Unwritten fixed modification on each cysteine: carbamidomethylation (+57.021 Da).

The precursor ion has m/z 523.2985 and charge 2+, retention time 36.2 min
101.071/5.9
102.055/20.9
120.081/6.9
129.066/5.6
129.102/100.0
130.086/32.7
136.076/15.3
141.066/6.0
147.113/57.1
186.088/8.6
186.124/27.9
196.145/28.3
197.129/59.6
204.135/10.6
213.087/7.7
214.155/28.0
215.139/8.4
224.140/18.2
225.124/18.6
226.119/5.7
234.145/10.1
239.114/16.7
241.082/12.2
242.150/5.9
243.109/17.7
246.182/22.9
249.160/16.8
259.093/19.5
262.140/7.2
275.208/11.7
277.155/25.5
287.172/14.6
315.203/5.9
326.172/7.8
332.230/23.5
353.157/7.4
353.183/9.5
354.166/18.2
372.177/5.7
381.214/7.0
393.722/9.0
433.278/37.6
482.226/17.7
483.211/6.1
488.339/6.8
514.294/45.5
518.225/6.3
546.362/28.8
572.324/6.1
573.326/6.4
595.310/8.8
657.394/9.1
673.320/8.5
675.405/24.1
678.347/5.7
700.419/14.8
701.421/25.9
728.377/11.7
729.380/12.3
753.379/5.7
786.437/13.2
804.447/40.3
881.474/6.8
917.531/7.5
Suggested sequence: QLEELTGKK [99%]
Formula: C45H80N12O16
Calculated mass: 1044.5815 Da
Precursor error: +0.9 ppm
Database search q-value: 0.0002
Protein's organism: Fusobacterium nucleatum
Neutral mass: 1044.582 Da
Ion assignments:
101.071/5.9 a1+
102.055/20.9 E immonium
120.081/6.9 none
129.066/5.6 none
129.102/100.0 y1-H2O+
130.086/32.7 y1-NH3+
136.076/15.3 none
141.066/6.0 none
147.113/57.1 y1+
186.088/8.6 none
186.124/27.9 int(GK)
196.145/28.3 none
197.129/59.6 int(LT-H2O)
204.135/10.6 none
213.087/7.7 none
214.155/28.0 a2+
215.139/8.4 int(LT)
224.140/18.2 b2-H2O+
225.124/18.6 b2-NH3+
226.119/5.7 none
234.145/10.1 none
239.114/16.7 none
241.082/12.2 int(EE-H2O)
242.150/5.9 b2+
243.109/17.7 none
246.182/22.9 none
249.160/16.8 none
259.093/19.5 int(EE)
262.140/7.2 none
275.208/11.7 y2+
277.155/25.5 none
287.172/14.6 int(TGK)
315.203/5.9 y3-NH3+
326.172/7.8 none
332.230/23.5 y3+
353.157/7.4 none
353.183/9.5 b3-H2O+
354.166/18.2 b3-NH3+
372.177/5.7 int(LEE)
381.214/7.0 none
393.722/9.0 y7-H2O++
433.278/37.6 y4+
482.226/17.7 b4-H2O+
483.211/6.1 b4-NH3+
488.339/6.8 none
514.294/45.5 precursor-H2O++
518.225/6.3 none
546.362/28.8 y5+
572.324/6.1 none
573.326/6.4 none
595.310/8.8 b5-H2O+
657.394/9.1 y6-H2O+
673.320/8.5 none
675.405/24.1 y6+
678.347/5.7 none
700.419/14.8 none
701.421/25.9 none
728.377/11.7 none
729.380/12.3 none
753.379/5.7 b7-H2O+
786.437/13.2 y7-H2O+
804.447/40.3 y7+
881.474/6.8 b8-H2O+
917.531/7.5 y8+

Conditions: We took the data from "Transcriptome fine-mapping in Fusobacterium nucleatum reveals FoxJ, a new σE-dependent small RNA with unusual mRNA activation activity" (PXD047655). The sample under study is from Fusobacterium nucleatum subsp. nucleatum ATCC 23726. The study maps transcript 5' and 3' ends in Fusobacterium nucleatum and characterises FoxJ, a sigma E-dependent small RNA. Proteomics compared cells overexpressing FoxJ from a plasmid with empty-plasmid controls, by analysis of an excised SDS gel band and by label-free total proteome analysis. Proteins were subjected to digestion with trypsin. For these measurements the instrument was Orbitrap Fusion and fragmentation was done by HCD.